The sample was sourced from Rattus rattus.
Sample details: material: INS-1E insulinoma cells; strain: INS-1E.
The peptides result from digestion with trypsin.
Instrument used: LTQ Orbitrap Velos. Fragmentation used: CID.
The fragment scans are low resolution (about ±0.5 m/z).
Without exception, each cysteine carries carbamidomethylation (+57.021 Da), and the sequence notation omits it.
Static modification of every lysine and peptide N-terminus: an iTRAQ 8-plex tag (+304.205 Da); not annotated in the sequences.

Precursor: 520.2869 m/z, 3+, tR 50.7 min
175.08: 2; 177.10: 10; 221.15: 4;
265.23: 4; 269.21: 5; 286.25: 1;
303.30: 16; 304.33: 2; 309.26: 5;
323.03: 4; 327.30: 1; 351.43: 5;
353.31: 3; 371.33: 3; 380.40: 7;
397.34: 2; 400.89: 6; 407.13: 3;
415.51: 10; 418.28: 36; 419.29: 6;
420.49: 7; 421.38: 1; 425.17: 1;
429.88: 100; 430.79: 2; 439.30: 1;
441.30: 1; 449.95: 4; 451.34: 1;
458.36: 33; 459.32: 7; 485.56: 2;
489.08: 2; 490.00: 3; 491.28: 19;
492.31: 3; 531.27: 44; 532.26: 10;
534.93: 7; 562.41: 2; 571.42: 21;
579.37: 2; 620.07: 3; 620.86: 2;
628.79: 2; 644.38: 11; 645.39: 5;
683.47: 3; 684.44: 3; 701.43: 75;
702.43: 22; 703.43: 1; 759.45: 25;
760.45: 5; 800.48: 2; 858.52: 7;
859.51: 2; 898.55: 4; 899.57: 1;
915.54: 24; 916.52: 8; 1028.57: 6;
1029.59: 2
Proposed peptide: DAPGNVGLLDQR (99%)
Modified residues: only the fixed ones
Theoretical neutral mass: 1557.8418 Da
Error: -1.9 ppm
Backbone bonds with an ion: 8 of 11
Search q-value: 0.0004
Protein: Carboxylic ester hydrolase (Ache, A0A9K3Y822)
Precursor neutral mass: 1557.839 Da
Residues the ladder does not order: D1-A2, P3-N5
Explained peaks:
mz,ion
175.08,y1
303.30,y2
351.43,y6^2
400.89,y7^2
418.28,y3
419.29,y3 M+1
429.88,b6^2
491.28,b2
492.31,b2 M+1
531.27,y4
532.26,y4 M+1
534.93,y10^2
571.42,b9^2
620.07,b10-H2O^2
644.38,y5
683.47,y6-H2O
701.43,y6
702.43,y6 M+1
759.45,b5
760.45,b5 M+1
800.48,y7
858.52,b6
859.51,b6 M+1
898.55,b7-NH3
899.57,b7-NH3 M+1
915.54,b7
916.52,b7 M+1
1028.57,b8
1029.59,b8 M+1